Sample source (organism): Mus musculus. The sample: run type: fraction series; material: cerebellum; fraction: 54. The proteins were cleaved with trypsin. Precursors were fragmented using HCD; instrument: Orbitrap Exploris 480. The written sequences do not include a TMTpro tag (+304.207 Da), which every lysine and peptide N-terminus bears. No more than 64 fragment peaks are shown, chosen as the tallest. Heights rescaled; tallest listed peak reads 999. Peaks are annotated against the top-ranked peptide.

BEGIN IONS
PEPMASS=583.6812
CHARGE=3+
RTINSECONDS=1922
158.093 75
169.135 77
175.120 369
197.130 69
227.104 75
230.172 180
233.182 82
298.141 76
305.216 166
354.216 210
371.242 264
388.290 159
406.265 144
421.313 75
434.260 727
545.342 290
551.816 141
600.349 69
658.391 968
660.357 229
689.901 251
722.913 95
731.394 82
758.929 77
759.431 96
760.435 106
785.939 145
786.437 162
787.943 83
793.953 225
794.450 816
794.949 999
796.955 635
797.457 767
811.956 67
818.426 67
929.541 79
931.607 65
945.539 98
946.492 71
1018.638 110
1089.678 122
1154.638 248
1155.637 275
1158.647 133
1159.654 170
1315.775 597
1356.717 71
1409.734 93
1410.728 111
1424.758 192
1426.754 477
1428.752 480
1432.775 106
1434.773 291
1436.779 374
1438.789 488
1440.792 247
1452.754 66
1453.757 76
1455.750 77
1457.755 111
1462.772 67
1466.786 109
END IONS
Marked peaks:
y(9)^2	658.39
b(1)	434.26
y(9)	1315.78
y(1)	175.12
y(7)^2	545.34
y(3)	371.24
b(7)^2	689.90
b(3)	660.36
y(3)-NH3	354.22
intact tag	305.22
a(1)	406.27
y(7)	1089.68
y(6)	1018.64
int(PEASQK)	945.54
b(4)	731.39
int(PEA)	298.14
y(1)-NH3	158.09
b(6)	946.49
b(5)	818.43
y(5)	931.61
Possible peptides: {"EPEASQKPVR": "high"}
Modified residues: only the fixed ones | Share of listed intensity explained: 34% | Bond coverage: 7 of 9 | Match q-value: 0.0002 | From protein: Protein 4.1 (Epb41, P48193) | Precursor neutral mass: 1748.022 Da | Residues the ladder does not order: P2-E3, P8-V9